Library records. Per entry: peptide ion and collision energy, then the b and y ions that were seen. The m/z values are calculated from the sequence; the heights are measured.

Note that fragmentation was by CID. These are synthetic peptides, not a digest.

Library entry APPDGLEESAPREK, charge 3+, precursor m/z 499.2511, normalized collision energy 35
169.10|0.040 b2;558.29|0.020 y10 2+
664.33|1.000 y12 2+;712.85|0.020 y13 2+

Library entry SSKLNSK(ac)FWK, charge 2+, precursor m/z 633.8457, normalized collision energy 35
303.17|0.070 b3;333.19|0.140 y2
416.25|0.340 b4;480.26|0.190 y3
530.29|0.100 b5;546.81|1.000 y8 2+
560.79|0.030 b9 2+;590.33|0.200 y9 2+
617.33|0.040 b6;650.37|0.090 y4
737.40|0.340 y5;787.43|0.100 b7
851.44|1.000 y6;934.50|0.170 b8
964.53|0.900 y7;1092.62|0.080 y8
1120.58|0.200 b9

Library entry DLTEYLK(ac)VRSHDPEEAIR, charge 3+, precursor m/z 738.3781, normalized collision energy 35
229.12|0.020 b2;330.17|0.030 b3
357.69|0.020 y6 2+;359.24|0.030 y3
453.23|0.010 b7 2+;459.21|0.020 b4
483.74|0.020 y8 2+;488.28|0.060 y4
527.25|0.020 y9 2+;580.82|0.010 b9 2+
605.30|0.090 y10 2+;617.33|0.030 y5
622.27|0.070 b5;624.34|0.040 b10 2+
654.84|0.140 y11 2+;692.86|0.080 b11 2+
714.38|1.000 y6;750.38|0.590 b12 2+
796.43|0.240 y13 2+;829.41|0.050 y7
863.43|0.040 b14 2+;877.96|0.460 y14 2+
905.46|0.030 b7;927.95|0.060 b15 2+
942.48|0.280 y15 2+;963.47|0.050 b16 2+
993.01|0.410 y16 2+;1004.53|0.030 b8
1020.01|0.070 b17 2+;1053.50|0.020 y9
1160.63|0.050 b9;1247.66|0.020 b10

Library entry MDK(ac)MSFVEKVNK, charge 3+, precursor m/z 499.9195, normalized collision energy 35
147.11|0.020 y1;244.66|0.020 y4 2+
247.07|0.070 b2;261.16|0.040 y2
309.18|0.010 y5 2+;318.13|0.120 b5 2+
358.72|0.060 y6 2+;360.22|0.040 y3
391.66|0.010 b6 2+;417.18|0.140 b3
432.25|0.040 y7 2+;441.20|0.030 b7 2+
475.77|0.160 y8 2+;488.32|0.140 y4
541.29|0.280 y9 2+;548.22|0.020 b4
569.77|0.020 b9 2+;617.36|0.120 y5
619.30|0.100 b10 2+;626.34|0.520 y10 2+
635.25|0.070 b5;676.32|0.080 b11 2+
683.86|1.000 y11 2+;716.43|0.050 y6
782.32|0.050 b6;863.50|0.020 y7
881.39|0.010 b7;950.53|0.020 y8